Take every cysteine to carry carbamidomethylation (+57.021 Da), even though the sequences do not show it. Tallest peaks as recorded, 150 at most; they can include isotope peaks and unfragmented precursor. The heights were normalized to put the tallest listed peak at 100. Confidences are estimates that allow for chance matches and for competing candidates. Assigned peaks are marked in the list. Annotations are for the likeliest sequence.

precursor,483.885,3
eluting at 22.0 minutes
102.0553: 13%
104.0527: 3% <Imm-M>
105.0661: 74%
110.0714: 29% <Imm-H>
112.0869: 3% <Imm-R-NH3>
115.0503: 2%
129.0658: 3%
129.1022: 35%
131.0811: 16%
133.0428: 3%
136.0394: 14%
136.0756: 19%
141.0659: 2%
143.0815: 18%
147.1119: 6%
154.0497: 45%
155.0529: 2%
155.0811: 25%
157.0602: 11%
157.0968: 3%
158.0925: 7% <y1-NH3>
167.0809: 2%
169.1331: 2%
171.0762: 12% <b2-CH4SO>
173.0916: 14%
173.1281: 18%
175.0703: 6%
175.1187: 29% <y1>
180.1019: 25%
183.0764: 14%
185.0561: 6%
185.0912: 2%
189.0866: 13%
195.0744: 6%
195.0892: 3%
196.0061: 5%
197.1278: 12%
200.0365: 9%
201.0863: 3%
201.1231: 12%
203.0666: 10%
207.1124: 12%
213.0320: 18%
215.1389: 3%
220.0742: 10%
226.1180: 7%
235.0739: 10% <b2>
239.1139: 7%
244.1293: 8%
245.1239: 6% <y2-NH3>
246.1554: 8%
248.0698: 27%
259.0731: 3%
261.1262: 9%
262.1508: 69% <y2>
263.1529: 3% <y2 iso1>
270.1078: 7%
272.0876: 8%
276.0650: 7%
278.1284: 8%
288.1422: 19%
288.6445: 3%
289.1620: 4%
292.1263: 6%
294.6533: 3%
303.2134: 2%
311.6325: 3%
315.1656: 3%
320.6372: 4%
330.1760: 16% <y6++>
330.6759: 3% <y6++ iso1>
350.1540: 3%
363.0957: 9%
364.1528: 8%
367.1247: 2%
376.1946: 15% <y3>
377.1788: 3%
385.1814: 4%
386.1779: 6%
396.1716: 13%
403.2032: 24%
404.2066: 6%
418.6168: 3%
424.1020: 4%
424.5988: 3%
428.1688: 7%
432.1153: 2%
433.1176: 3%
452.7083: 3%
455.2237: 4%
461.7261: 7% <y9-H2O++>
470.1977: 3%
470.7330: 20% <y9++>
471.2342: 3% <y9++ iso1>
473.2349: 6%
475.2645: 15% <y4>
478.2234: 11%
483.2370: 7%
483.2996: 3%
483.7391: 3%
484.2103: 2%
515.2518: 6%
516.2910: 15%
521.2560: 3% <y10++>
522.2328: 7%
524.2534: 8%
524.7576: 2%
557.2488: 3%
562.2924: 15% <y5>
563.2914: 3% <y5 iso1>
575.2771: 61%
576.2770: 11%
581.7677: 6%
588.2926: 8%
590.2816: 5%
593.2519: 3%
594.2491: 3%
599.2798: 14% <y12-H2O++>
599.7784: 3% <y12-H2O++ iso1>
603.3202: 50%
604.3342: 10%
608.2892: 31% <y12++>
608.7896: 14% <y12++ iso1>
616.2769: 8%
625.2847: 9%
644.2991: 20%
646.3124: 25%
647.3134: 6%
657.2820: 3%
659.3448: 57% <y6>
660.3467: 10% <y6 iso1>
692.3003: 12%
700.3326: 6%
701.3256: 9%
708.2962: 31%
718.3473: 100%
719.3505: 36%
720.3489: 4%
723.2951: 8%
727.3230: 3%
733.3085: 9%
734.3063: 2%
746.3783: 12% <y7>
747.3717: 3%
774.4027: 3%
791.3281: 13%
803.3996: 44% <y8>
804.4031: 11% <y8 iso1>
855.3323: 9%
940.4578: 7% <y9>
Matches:
  SM[Oxidation]SSTHGSPSVNSR, probability 99%
PTMs: oxidation on M2 | Elemental formula: C55H92N20O24S | Calculated mass: 1448.6314 Da | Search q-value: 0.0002 | Source protein: Centrosomal protein of 170 kDa (Cep170, Q6A065) | Measured neutral mass: 1448.633 Da

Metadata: The biological material was derived from Mus musculus. Experimental condition: strain: Pkd1 flox/flox; Pax8rtTA; TetOCre; material: primary kidney cell culture; extract: anti-Anks3 immunoprecipitate, 75 kDa gel band. Digestion: trypsin. The mass spectrometer was Q Exactive Plus.